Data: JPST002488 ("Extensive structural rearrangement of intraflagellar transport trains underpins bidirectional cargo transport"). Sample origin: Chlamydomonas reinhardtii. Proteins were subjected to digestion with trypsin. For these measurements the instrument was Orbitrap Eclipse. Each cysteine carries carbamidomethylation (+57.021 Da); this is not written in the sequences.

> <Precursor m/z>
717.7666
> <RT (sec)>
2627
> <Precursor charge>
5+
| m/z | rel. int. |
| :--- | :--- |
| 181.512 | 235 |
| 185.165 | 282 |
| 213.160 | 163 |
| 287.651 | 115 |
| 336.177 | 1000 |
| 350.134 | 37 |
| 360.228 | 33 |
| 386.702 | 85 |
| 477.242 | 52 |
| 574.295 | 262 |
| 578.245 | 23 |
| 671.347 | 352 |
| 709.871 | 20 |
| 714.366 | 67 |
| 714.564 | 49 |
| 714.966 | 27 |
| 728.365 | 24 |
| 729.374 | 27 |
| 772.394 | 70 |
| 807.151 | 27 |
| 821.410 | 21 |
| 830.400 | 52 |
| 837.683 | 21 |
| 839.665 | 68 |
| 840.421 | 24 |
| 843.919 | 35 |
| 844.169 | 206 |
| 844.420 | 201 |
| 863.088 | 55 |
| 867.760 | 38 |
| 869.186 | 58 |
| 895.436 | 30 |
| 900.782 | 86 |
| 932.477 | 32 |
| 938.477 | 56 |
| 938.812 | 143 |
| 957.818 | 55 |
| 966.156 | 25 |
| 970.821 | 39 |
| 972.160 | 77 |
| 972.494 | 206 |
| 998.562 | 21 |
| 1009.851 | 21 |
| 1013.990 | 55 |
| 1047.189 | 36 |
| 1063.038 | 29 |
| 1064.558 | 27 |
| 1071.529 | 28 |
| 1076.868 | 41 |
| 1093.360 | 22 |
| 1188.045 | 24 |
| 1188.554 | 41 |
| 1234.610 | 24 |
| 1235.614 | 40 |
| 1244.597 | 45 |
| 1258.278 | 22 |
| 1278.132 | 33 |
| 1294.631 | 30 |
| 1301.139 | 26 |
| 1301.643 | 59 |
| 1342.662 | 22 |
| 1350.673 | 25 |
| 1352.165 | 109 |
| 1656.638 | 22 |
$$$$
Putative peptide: IVFSDIDGTIMHEPKEFDRDAAVLLTPPSASGR - probable, 90%
Formula: C158H250N42O51S
Calculated mass: 3583.7981 Da
Mass error: -0.4 ppm
Share of listed intensity explained: 64%
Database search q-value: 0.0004
Protein's organism: Chlamydomonas reinhardtii
Measured neutral mass: 3583.797 Da
Residues the ladder does not order: I1-V2, S4-I6, G8-A22, S29-R33
Assignments: a2 (185.165), b2 (213.160), y6++ (287.651), y7++ (336.177), FSD internal (350.134), b3 (360.228), y8++ (386.702), y5 (477.242), y6 (574.295), y7 (671.347), prec-NH3^5 (714.366), prec-NH3^5 isotope (714.564), y8 (772.394), b23+++ (863.088), b24+++ (900.782), y26+++ (932.477), b25+++ (938.477), b25+++ isotope (938.812), y27+++ (970.821), b26+++ (972.160), b26+++ isotope (972.494), y10 (998.562), b22++ (1244.597), b24++ (1350.673)